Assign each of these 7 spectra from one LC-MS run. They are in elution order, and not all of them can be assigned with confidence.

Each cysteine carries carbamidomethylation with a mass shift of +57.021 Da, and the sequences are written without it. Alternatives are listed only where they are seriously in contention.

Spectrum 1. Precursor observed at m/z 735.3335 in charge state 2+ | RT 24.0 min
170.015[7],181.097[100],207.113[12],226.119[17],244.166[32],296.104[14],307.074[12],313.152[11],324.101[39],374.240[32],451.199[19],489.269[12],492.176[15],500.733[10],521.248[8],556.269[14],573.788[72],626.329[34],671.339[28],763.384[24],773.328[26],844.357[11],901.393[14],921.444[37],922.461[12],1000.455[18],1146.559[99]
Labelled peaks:
226.119 internal PQ
296.104 a(2)
313.152 internal PQS
324.101 b(2)
374.240 y(4)
489.269 y(5)
521.248 internal PQSAH
573.788 y(11)(2+)
626.329 y(6)
763.384 y(7)
921.444 y(9)
1146.559 y(11)
Best match: YCPQSAHHDAGVK (very strong)

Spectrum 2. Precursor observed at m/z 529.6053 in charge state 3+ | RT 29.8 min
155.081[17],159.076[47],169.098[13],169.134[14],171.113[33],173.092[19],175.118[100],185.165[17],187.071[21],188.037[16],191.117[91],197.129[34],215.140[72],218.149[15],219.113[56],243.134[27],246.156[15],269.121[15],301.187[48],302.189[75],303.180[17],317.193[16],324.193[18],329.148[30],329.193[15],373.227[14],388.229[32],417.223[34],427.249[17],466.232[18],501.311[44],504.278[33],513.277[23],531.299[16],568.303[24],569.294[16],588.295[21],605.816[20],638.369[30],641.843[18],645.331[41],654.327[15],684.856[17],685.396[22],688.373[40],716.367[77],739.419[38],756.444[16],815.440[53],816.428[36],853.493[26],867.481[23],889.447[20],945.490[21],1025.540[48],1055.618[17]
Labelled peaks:
175.118 y(1)
191.117 a(2)
219.113 b(2)
246.156 y(2)
317.193 y(3)
388.229 y(4)
501.311 y(5)
504.278 y(10)-18(2+)
513.277 y(10)(2+)
568.303 y(11)-18(2+)
605.816 y(12)(2+)
638.369 y(6)
684.856 y(14)(2+)
739.419 y(7)
867.481 y(8)
1025.540 y(10)
Best match: FASAGQGTQTHLAAAR (very strong)

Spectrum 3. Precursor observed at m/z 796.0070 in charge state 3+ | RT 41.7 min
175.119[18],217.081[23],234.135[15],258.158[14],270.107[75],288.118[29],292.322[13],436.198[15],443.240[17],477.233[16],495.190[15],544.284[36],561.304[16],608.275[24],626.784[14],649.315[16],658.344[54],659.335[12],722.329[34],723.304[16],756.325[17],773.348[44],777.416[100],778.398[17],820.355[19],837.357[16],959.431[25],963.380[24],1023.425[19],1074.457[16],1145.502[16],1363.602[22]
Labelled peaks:
175.119 y(1)
258.158 y(2)-64
270.107 b(3)-18
288.118 b(3)
436.198 y(3)
443.240 y(4)-64
544.284 y(5)-64
608.275 y(5)
722.329 y(6)
837.357 y(7)
959.431 y(8)-64
1023.425 y(8)
1074.457 y(9)-64
1145.502 y(10)-64
1363.602 b(14)
Best match: ASELGPQHGN[Deamidated]GQADWDNTANM[Oxidation]R (moderate) / ASELGPQHGNGQ[Deamidated]ADWDNTANM[Oxidation]R (very weak)

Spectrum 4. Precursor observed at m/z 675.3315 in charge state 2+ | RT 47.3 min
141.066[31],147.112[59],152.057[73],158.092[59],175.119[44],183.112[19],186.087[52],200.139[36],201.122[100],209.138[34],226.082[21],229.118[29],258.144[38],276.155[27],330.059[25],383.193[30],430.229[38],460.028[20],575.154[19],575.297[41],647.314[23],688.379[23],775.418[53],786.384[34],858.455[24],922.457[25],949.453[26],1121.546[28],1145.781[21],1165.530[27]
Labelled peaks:
147.112 y(1)
201.122 a(2)
229.118 b(2)
258.144 y(2)-18
276.155 y(2)
383.193 b(4)-18
430.229 y(4)
949.453 y(9)
1121.546 y(11)
Best match: EVATYAN[Deamidated]GIGPEK (strong)

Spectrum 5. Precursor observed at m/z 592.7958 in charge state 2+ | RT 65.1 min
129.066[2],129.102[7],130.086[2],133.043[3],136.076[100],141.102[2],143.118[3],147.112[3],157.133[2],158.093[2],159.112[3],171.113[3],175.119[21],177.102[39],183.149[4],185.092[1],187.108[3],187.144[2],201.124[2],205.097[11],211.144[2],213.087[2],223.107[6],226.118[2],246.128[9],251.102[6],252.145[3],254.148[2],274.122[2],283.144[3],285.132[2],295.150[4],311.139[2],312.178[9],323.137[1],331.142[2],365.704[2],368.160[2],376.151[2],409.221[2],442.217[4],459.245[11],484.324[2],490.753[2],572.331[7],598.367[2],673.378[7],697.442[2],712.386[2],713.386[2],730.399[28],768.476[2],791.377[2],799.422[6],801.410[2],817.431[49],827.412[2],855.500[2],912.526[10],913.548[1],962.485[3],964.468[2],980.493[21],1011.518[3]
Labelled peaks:
136.076 imm(Y)
158.093 y(1)-17
175.119 y(1)
177.102 a(2)
205.097 b(2)
223.107 internal YS-28
251.102 internal YS
283.144 internal FY-28
295.150 y(2)-17
311.139 internal FY
312.178 y(2)
365.704 y(6)(2+)
368.160 b(3)
409.221 y(7)(2+)
442.217 y(3)-17
459.245 y(3)
490.753 y(8)(2+)
572.331 y(4)
673.378 y(5)
712.386 y(6)-18
730.399 y(6)
799.422 y(7)-18
817.431 y(7)
962.485 y(8)-18
980.493 y(8)
Best match: GFYSGTIFHR (very strong)

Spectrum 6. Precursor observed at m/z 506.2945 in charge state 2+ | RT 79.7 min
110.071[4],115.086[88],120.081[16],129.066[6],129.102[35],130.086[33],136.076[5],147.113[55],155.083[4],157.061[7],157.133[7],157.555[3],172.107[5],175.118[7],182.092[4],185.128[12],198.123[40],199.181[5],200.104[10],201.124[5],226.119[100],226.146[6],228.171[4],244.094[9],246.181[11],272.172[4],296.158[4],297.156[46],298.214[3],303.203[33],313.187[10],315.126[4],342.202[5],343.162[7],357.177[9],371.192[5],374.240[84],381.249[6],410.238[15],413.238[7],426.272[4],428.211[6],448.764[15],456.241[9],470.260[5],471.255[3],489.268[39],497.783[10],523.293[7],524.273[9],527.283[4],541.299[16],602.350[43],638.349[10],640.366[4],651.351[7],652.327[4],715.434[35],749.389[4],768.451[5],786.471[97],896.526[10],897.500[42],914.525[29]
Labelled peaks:
129.066 internal AG
129.102 y(1)-18
130.086 y(1)-17
147.113 y(1)
157.133 internal AL-28
172.107 internal QA-28
185.128 internal AL
198.123 a(2)
200.104 internal QA
226.119 b(2)
228.171 y(2)-18
244.094 internal DAG
246.181 y(2)
297.156 b(3)
298.214 internal ALL
303.203 y(3)
313.187 internal QAL
342.202 internal LLD
343.162 internal DAGV
357.177 internal LDAG
374.240 y(4)
410.238 b(4)
413.238 internal ALLD
426.272 internal QALL
448.764 y(9)-18(2+)
471.255 y(5)-18
489.268 y(5)
497.783 precursor-17(2+)
602.350 y(6)
638.349 b(6)
715.434 y(7)
749.389 b(8)-17
786.471 y(8)
896.526 y(9)-18
897.500 y(9)-17
914.525 y(9)
Best match: PQALLDAGVK (very strong)

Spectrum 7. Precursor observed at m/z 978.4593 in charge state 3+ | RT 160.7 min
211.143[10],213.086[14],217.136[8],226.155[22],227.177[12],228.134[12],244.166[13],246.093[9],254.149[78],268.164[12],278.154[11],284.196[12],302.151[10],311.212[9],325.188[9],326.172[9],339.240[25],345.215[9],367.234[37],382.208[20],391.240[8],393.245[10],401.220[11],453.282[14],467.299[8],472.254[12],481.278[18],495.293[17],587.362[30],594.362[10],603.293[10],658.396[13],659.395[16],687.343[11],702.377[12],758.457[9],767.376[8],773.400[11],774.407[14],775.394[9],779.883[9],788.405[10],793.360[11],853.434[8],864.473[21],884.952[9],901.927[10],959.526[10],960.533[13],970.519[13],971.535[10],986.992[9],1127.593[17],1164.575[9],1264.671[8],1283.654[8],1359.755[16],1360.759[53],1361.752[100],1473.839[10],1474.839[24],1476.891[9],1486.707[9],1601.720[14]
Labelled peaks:
226.155 y(2)-18
227.177 b(2)
244.166 y(2)
284.196 b(3)
345.215 y(3)
793.360 y(7)
1486.707 y(13)
1601.720 y(14)
Best match: LIGFWDDN[Deamidated]GISIDGDVVHWFADDTPK (moderate)

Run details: Sample origin: Cupriavidus metallidurans CH34. Recorded for this sample: medium: Tris-buffered mineral salt medium with sodium gluconate. Cleavage enzyme: trypsin. Fragment spectra were generated by HCD and measured on Orbitrap Exploris 480.